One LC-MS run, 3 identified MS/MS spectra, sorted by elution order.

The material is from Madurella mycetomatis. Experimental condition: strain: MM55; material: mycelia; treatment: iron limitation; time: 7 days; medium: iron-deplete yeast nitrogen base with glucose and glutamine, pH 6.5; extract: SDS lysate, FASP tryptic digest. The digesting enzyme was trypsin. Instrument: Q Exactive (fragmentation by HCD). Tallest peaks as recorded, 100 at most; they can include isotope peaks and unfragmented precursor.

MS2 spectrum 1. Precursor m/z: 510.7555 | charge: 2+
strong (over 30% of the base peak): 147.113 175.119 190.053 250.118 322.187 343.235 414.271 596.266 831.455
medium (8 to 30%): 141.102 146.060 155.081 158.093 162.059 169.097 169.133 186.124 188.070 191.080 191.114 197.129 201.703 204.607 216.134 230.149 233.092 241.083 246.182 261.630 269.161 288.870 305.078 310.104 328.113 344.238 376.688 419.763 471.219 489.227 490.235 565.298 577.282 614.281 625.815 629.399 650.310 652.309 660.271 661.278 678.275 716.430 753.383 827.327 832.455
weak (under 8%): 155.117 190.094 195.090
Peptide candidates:
#1 [+42.0106]-M[+15.9949]DSSKAPVK | 99%
Explained intensity: 54% | Neutral mass: 1019.496 Da
Explained peaks: 141.10 internal AP-CO, 147.11 y1, 162.06 a1, 169.10 internal AP, 169.13 internal PV-CO, 190.05 b1, 197.13 internal PV, 216.13 internal SK, 241.08 b2-CH4SO, 246.18 y2, 305.08 b2, 328.11 b3-CH4SO, 343.24 y3, 344.24 y3 M+1, 414.27 y4, 614.28 b6-CH4SO, 629.40 y6, 660.27 b6-H2O, 661.28 b6-H2O M+1, 678.28 b6, 716.43 y7, 831.46 y8, 832.46 y8 M+1

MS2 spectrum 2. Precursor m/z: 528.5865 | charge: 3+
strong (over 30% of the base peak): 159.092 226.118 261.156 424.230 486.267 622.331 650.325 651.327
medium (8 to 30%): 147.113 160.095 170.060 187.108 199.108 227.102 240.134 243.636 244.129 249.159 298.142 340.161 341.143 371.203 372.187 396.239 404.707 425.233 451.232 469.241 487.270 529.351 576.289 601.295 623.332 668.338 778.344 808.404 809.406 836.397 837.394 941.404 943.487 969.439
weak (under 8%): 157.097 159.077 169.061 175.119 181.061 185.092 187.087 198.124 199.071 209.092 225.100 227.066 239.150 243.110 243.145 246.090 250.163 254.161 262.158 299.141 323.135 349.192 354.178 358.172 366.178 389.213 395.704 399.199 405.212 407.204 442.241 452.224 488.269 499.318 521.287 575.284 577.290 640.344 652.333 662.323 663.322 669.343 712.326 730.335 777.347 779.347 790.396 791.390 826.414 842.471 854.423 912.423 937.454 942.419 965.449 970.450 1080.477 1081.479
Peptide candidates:
#1 EGVRPEWEDPQNK | 99%
Explained intensity: 64% | Neutral mass: 1582.738 Da
Explained peaks: 147.11 y1, 157.10 internal GV, 159.08 a2, 159.09 Imm-W, 160.10 Imm-W M+1, 169.06 b2-H2O, 198.12 internal PQ-CO, 199.11 internal PE-CO, 209.09 internal PE-H2O, 226.12 internal PQ, 227.10 internal PE, 243.11 internal QN, 243.15 y2-H2O, 243.64 y4²⁺, 244.13 y2-NH3, 254.16 internal RP, 261.16 y2, 262.16 y2 M+1, 340.16 internal PQN, 341.14 internal DPQ, 371.20 y3-H2O, 372.19 y3-NH3, 389.21 y3, 424.23 b4-H2O, 425.23 b4-H2O M+1, 442.24 b4, 469.24 y4-NH3, 486.27 y4, 487.27 y4 M+1, 488.27 y4 M+2, 521.29 b5-H2O, 601.30 y5, 640.34 a6, 650.33 b6-H2O, 651.33 b6-H2O M+1, 652.33 b6-H2O M+2, 668.34 b6, 669.34 b6 M+1, 712.33 y6-H2O, 730.34 y6, 836.40 b7-H2O, 837.39 b7-H2O M+1, 854.42 b7, 965.45 b8-H2O, 1080.48 b9-H2O, 1081.48 b9-H2O M+1

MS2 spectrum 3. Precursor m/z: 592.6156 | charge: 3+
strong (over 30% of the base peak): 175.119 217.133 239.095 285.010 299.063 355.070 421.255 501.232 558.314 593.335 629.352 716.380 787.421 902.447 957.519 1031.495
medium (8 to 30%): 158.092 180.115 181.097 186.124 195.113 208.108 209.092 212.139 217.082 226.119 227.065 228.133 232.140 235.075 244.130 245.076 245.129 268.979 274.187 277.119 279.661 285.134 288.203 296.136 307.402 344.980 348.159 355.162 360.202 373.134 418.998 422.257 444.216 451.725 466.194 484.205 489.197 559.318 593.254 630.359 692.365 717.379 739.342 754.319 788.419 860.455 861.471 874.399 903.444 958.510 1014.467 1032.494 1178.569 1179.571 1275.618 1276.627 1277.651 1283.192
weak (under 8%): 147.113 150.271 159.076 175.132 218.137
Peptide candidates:
#1 KDEQPFEDASAHFVR | 99%
Explained intensity: 57% | Neutral mass: 1774.825 Da
Explained peaks: 158.09 y1-NH3, 159.08 internal AS, 175.12 y1, 217.08 internal DE-CO, 217.13 internal PF-CO, 218.14 internal PF-CO M+1, 226.12 b2-H2O, 227.07 internal DE-H2O, 244.13 b2, 245.08 internal DE, 245.13 internal PF, 274.19 y2, 277.12 internal FE, 279.66 y4²⁺, 285.13 internal HF, 296.14 internal SAH, 355.16 b3-H2O, 373.13 internal DEQ, 421.26 y3, 422.26 y3 M+1, 451.73 y8²⁺, 484.21 b4-NH3, 489.20 internal PFED, 501.23 b4, 558.31 y4, 559.32 y4 M+1, 629.35 y5, 630.36 y5 M+1, 716.38 y6, 717.38 y6 M+1, 787.42 y7, 788.42 y7 M+1, 874.40 b7, 902.45 y8, 903.44 y8 M+1, 1014.47 y9-NH3, 1031.50 y9, 1032.49 y9 M+1, 1178.57 y10, 1179.57 y10 M+1, 1275.62 y11, 1276.63 y11 M+1